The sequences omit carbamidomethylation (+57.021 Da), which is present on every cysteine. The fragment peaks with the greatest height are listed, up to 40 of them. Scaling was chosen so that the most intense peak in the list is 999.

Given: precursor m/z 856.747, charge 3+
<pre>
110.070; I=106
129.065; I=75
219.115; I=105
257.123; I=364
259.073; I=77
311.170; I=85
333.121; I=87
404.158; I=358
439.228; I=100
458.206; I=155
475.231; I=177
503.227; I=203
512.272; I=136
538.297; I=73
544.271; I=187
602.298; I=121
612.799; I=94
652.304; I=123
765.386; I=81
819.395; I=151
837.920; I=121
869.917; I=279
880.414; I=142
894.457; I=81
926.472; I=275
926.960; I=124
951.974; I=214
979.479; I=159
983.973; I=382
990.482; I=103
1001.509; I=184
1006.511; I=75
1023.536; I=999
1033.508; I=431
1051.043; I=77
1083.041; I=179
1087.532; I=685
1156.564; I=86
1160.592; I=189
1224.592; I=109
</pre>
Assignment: AGQM[Oxidation]VVDITGGEGIHPPNLM[Oxidation]VGGMR, 75%; or AGQM[Oxidation]VVDITGGEGIHPPNLMVGGM[Oxidation]R, 25%
Interpreted peaks (first sequence): 110.070: imm(H) | 129.065: b2 | 257.123: b3 | 333.121: internal GQM[Oxidation] | 404.158: b4 | 439.228: b5-64 | 475.231: a5 | 503.227: b5 | 512.272: y10-64^2 | 538.297: b6-64 | 544.271: y10^2 | 602.298: b6 | 612.799: y11^2 | 819.395: y16^2 | 837.920: y17-64^2 | 869.917: y17^2 | 951.974: b19^2 | 983.973: y19^2 | 990.482: y9 | 1001.509: y20-64^2 | 1023.536: y10-64 | 1033.508: y20^2 | 1051.043: y21-64^2 | 1083.041: y21^2 | 1087.532: y10 | 1156.564: y22^2 | 1160.592: y11-64 | 1224.592: y11

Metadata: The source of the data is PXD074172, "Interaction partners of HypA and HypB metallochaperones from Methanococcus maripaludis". Sample origin: Methanococcus maripaludis. Recorded for this sample: material: Strep-Tactin affinity-purified protein complexes. Digest: trypsin. Source instrument: Orbitrap Fusion Lumos.